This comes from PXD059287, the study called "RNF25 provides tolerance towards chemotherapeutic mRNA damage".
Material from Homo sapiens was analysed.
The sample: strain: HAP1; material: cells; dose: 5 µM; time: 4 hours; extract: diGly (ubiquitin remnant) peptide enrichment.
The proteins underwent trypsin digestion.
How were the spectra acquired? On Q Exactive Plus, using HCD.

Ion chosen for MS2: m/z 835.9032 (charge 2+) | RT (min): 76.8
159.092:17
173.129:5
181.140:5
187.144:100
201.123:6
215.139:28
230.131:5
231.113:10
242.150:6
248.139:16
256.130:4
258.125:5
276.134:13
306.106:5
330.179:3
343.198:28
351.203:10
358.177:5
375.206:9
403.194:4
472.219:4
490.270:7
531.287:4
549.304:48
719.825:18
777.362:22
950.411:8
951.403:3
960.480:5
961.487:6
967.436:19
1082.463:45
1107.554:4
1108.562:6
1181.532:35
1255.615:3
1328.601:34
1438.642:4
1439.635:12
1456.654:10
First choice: TIQFVDW[+3.9949]C[+125.0477]PTGFK
P(correct): 0.40
Fragment ions: W immonium (159.092), a2 (187.144), b2 (215.139), internal IQ (242.150), internal QF-CO (248.139), internal PTG (256.130), internal QF (276.134), internal DW[+3.9949] (306.106), b3 (343.198), y3 (351.203), internal QFV (375.206), b4 (490.270), y5 (549.304), y11-H2O++ (719.825), y6 (777.362), y7-NH3 (950.411), y7 (967.436), y8 (1082.463), y9 (1181.532), y10 (1328.601), y11-H2O (1438.642), y11-NH3 (1439.635), y11 (1456.654)